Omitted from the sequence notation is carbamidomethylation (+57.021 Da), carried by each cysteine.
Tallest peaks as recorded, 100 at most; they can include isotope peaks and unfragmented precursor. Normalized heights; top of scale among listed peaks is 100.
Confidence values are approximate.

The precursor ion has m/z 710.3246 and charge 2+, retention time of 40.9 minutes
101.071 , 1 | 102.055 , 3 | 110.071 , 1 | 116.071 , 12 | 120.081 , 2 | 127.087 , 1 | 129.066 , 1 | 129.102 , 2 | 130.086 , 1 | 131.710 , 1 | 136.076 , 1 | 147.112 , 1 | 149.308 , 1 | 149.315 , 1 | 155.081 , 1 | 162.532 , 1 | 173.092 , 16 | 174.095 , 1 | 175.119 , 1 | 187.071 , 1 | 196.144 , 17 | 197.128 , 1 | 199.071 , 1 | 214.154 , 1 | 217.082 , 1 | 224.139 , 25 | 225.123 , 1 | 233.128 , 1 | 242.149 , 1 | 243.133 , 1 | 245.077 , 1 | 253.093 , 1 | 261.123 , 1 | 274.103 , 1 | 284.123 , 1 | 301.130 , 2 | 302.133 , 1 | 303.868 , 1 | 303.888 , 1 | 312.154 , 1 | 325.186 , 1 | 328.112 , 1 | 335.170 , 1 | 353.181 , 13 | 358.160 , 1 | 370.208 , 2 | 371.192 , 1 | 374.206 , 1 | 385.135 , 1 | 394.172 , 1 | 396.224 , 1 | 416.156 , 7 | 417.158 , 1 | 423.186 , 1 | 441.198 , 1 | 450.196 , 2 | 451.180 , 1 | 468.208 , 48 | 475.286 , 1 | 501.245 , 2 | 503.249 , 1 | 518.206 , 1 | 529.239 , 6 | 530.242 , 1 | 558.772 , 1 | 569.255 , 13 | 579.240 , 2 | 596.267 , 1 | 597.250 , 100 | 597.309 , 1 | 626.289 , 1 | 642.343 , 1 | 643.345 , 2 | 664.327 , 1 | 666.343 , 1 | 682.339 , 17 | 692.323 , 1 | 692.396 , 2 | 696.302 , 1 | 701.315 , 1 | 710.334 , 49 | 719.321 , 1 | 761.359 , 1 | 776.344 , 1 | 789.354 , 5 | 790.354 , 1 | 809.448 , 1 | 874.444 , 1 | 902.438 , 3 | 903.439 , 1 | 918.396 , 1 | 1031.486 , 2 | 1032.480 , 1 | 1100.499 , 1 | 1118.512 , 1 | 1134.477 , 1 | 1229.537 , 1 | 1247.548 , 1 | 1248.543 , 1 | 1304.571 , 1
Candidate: YHDIPYIESEGP
Conf.: near certain, 99%
Chemical formula: C65H90N14O22
Precursor mass error: -0.5 ppm
Matched intensity: 18%
Backbone bonds with an ion: 10 of 11
Species: Homo sapiens
Identified fragments:
116.071 y1
173.092 y2
518.206 y5
301.130 b2
416.156 b3
529.239 b4
626.289 b5
789.354 b6
902.438 b7
1031.486 b8
1118.512 b9
1247.548 b10
1304.571 b11
155.081 y2-H2O
284.123 y3-H2O
776.344 y7-H2O
1100.499 b9-H2O
1229.537 b10-H2O
501.245 a4
761.359 a6
874.444 a7
701.315 p-H2O 2+
102.055 imm. E
110.071 imm. H
136.076 imm. Y
174.095 y2 13C
302.133 b2 13C
417.158 b3 13C
530.242 b4 13C
790.354 b6 13C
903.439 b7 13C
1248.543 b10 13C

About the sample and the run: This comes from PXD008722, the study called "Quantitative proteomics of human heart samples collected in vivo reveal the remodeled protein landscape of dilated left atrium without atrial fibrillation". The biological source of the sample is Homo sapiens. Recorded for this sample: material: right atrium biopsy; clinical group: mitral valve regurgitation; fraction: 8. The proteins had been digested by trypsin. Instrument: Q Exactive (fragmentation by HCD).